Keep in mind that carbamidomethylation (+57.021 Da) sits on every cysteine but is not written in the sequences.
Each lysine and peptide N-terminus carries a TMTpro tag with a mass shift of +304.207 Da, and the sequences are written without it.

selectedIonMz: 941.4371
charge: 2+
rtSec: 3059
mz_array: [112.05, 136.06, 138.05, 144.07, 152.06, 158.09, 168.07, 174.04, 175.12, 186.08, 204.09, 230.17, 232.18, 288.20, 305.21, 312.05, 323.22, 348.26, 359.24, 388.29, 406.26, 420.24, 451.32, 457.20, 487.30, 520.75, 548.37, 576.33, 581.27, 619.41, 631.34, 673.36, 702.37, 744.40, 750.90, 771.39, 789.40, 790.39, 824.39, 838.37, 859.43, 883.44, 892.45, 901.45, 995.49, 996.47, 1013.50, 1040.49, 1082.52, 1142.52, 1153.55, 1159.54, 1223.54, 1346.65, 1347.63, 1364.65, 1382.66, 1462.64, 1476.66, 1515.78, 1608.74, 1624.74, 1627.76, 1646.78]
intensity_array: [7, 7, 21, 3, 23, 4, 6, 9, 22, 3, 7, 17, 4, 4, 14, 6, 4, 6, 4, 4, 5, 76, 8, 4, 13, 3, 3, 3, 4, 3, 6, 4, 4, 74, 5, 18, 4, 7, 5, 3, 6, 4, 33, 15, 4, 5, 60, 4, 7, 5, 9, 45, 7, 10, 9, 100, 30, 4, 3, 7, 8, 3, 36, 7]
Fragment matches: y1-NH3 at 158.09; y1 at 175.12; y2 at 288.20; cleaved tag at 305.21; y3 at 359.24; b1 at 420.24; y4 at 487.30; b3 at 631.34; y6 at 673.36; b4 at 702.37; y7 at 744.40; b5-H3PO4 at 771.39; y8 at 859.43; p-H3PO4^2+ at 892.45; y10-H2O at 995.49; y10-NH3 at 996.47; y10 at 1013.50; b8-H3PO4 at 1040.49; y11-H3PO4 at 1082.52; y12-H3PO4 at 1153.55; y14-H3PO4 at 1364.65; y14 at 1462.64
Possible sequences:
  DPNAS[Phospho]PGDAGEQAIR - 0.99
Molecular formula: C68[13C]7H122N21[15N]2O31P
Theoretical neutral mass: 1880.8590 Da
Precursor error: +0.3 ppm
Intensity explained: 56%
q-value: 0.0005
Source protein: Vinculin (Vcl, Q64727)
Species: Mus musculus
Observed mass: 1880.860 Da
Order not shown by the fragments: P2-N3, P6-G7, G10-E11

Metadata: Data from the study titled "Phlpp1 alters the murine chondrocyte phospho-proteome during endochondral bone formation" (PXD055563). Organism(s): Mus musculus. The sample: material: chondrocytes; extract: phosphopeptide enriched (Fe-NTA); fraction: 02. Cleavage enzyme: trypsin. MS/MS acquired on Orbitrap Fusion Lumos.